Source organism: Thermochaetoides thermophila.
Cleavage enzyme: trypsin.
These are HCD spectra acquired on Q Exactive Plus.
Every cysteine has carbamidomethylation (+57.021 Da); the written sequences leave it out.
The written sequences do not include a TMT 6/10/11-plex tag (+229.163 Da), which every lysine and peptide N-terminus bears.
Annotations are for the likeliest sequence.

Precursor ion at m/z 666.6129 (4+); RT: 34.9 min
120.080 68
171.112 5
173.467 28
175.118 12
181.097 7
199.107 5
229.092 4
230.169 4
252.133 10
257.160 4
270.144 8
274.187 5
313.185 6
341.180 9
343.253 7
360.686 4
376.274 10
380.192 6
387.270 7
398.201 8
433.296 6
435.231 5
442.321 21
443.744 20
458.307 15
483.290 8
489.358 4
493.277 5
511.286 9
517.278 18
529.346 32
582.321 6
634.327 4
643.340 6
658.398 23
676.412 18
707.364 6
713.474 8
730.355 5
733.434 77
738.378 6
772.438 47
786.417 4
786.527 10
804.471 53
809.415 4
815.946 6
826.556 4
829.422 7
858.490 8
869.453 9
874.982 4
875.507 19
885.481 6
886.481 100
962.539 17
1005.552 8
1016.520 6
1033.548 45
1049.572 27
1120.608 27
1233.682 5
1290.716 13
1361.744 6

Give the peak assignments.
120.080 F immonium | 171.112 internal-GL | 175.118 y1 | 181.097 internal-PT-H2O | 199.107 internal-PT | 229.092 internal-NN | 230.169 tag ion | 252.133 internal-PTA-H2O | 257.160 y2-NH3 | 270.144 internal-PTA | 274.187 y2 | 313.185 internal-AAGL | 341.180 internal-PTAA | 343.253 b1 | 387.270 y3 | 398.201 internal-PTAAG | 442.321 b2 | 458.307 y4 | 511.286 internal-PTAAGL | 658.398 b4 | 676.412 y6 | 733.434 y7 | 772.438 b5 | 804.471 y8 | 815.946 y18++ | 858.490 a6 | 869.453 b6-NH3 | 875.507 y9 | 886.481 b6 | 962.539 y10 | 1005.552 a7 | 1016.520 b7-NH3 | 1033.548 b7 | 1049.572 y11 | 1120.608 y12 | 1233.682 y13 | 1290.716 y14 | 1361.744 y15

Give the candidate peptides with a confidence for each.
IVSENNFPTAAGLASSAAGFAALVR 0.99

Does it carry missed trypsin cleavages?
No.